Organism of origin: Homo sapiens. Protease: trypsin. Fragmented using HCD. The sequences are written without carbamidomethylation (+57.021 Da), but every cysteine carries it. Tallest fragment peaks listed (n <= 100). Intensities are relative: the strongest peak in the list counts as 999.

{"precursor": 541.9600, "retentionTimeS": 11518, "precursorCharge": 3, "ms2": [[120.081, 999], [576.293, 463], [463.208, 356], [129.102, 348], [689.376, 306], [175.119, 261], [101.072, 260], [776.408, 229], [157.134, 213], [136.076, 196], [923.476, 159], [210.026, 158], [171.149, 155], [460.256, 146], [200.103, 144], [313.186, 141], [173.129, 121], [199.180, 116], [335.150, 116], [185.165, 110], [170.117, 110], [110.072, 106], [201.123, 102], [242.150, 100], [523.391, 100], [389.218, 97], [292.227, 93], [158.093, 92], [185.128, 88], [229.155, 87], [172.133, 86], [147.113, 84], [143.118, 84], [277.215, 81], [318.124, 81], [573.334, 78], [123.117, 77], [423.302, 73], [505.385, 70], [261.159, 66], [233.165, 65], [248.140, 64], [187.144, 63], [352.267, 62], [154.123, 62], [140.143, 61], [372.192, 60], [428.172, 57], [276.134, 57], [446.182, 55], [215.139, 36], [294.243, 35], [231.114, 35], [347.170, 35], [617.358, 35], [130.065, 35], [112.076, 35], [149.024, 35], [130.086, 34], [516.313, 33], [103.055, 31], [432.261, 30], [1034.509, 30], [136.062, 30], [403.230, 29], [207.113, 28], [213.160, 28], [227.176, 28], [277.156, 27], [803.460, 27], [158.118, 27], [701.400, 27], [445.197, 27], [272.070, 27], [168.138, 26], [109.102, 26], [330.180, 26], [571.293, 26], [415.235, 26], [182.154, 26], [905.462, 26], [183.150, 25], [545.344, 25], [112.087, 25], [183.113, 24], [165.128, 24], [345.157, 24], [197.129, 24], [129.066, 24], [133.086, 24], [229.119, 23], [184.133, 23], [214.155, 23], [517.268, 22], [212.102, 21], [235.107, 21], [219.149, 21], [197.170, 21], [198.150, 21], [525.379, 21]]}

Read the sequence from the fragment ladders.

With m/z 541.9600 and charge 3+, the precursor has a neutral mass of 1622.858 Da.

y ions read from the C-terminal end; the starting point is water plus a proton (19.018):
y1 175.119: +156.101 = R
y2 335.150: +160.031 = C(+57.02)
y3 463.208: +128.058 = Q
y4 576.293: +113.085 = L/I
y5 689.376: +113.083 = L/I
y6 776.408: +87.032 = S
y7 923.476: +147.068 = F
Going from the last y ion to the whole peptide (MH+): 700.39 = a gap, not read here

b series, N-terminal residue first, counted from a proton (1.007):
b2 185.128: +184.121 = a gap (could be A + L/I, in either order)
b3 313.186: +128.058 = Q
b4 460.256: +147.070 = F
b6 701.400: +241.144 = a gap (could be L/I + Q, in either order)

Combined: [184.121 Da]QF[241.144 Da]FSLLQCR. These steps give only the mass of each gap. Any L could be I.

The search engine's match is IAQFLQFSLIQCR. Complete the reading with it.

184.121 Da is IA, whose residues add up to 184.121.
241.144 Da is LQ, whose residues add up to 241.143.
The peptide's calculated mass is 1622.860 Da.

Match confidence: 99%
Peak identities:
175.12  y1 +R
335.15  y2 +C
463.21  y3 +Q
576.29  y4 +I
689.38  y5 +L
776.41  y6 +S
923.48  y7 +F
185.13  b2 +IA
313.19  b3 +Q
460.26  b4 +F
701.40  b6 +LQ
158.09  y1-NH3
318.12  y2-NH3
445.20  y3-H2O
446.18  y3-NH3
905.46  y7-H2O
1034.51  y8-NH3
517.27  y8-H2O^2+
157.13  a2
432.26  a4
173.13  internal SL-CO
183.11  internal SL-H2O
199.18  internal LI-CO
200.10  internal AQ
201.12  internal SL
207.11  internal FS-CO
214.16  internal LQ-CO
227.18  internal LI
233.17  internal FL-CO
235.11  internal FS
242.15  internal LQ
248.14  internal QF-CO
261.16  internal FL
276.13  internal QF
347.17  internal AQF
389.22  internal QFL
101.07  imm Q
112.09  imm R-NH3
120.08  imm F